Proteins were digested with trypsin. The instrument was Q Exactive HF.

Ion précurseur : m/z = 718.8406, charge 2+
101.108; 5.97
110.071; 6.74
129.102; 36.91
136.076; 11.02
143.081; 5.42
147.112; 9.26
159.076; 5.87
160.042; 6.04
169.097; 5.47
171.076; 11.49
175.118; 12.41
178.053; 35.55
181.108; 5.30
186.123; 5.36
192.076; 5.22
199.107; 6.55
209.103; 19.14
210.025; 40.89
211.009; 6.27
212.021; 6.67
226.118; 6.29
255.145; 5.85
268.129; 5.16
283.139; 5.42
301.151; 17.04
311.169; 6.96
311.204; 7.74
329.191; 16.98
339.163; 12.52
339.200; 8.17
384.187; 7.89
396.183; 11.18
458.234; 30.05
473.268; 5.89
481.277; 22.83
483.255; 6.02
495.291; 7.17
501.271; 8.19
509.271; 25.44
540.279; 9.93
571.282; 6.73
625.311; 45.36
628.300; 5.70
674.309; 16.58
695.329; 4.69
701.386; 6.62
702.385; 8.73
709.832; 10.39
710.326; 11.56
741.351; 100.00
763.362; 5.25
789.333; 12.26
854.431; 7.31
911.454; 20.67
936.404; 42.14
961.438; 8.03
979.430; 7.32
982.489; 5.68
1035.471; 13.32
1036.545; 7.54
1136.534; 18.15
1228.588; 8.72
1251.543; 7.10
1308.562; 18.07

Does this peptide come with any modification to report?
No reportable modification.

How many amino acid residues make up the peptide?
The peptide has 13 residues.

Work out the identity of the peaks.
101.11 a1, 169.10 b2-NH3, 175.12 y1, 186.12 b2, 255.15 y2-NH3, 283.14 b3-H2O, 301.15 b3, 329.19 y3, 384.19 b4-H2O, 458.23 y4, 473.27 a5, 483.26 b5-H2O, 501.27 b5, 674.31 y6, 709.83 parent-H2O++, 710.33 parent-NH3++, 763.36 b7, 789.33 y7, 936.40 y8, 961.44 b9-H2O, 979.43 b9, 1035.47 y9, 1136.53 y10, 1251.54 y11, 1308.56 y12

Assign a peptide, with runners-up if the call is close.
- KGDTVFDTDEGPR (0.90)